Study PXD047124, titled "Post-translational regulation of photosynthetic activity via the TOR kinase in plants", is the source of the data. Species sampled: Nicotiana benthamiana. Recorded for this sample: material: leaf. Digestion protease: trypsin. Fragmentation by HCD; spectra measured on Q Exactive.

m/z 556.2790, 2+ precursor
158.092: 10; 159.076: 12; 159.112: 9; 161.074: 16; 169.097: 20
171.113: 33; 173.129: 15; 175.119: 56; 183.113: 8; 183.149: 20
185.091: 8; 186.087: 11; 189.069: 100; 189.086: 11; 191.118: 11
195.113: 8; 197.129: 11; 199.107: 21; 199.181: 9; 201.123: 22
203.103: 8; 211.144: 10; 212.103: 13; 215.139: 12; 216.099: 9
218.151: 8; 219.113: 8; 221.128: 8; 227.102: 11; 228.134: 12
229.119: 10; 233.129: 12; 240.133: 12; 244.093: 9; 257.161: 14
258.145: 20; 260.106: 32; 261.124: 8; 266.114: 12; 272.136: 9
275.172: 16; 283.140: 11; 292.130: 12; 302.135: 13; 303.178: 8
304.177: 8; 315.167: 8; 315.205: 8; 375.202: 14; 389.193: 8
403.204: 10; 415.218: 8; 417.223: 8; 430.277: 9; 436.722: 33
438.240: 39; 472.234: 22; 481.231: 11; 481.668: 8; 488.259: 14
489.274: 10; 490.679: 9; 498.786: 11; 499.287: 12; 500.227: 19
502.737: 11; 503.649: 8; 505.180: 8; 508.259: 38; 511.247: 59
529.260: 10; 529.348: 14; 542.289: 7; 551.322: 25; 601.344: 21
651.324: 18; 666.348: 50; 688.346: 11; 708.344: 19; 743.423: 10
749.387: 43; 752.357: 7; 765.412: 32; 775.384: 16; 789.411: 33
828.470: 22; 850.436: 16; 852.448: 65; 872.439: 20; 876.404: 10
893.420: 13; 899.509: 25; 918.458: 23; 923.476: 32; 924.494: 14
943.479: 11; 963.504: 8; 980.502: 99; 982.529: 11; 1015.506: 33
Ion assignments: 275.17 -> y2 | 438.24 -> y3 | 551.32 -> y4 | 666.35 -> y5 | 765.41 -> y6 | 852.45 -> y7 | 923.48 -> y8 | 980.50 -> y9 | 189.07 -> b2 | 260.11 -> b3 | 257.16 -> y2-18 | 258.15 -> y2-17 | 161.07 -> a2 | 216.10 -> int. GAS | 302.14 -> int. SVD | 315.17 -> int. GASV | 415.22 -> int. SVDI
What it could be:
- MGASVDIYQK (confidence 99%)
Mods: none | Elemental formula: C48H78N12O16S | Monoisotopic mass: 1110.5379 Da | Mass error: +4.9 ppm | Backbone bonds with an ion: 8 of 9 | From protein: Signal recognition particle subunit SRP72 (LOC104220265, A0A1U7W553) | Protein positions: 133-142 | Neutral mass: 1110.543 Da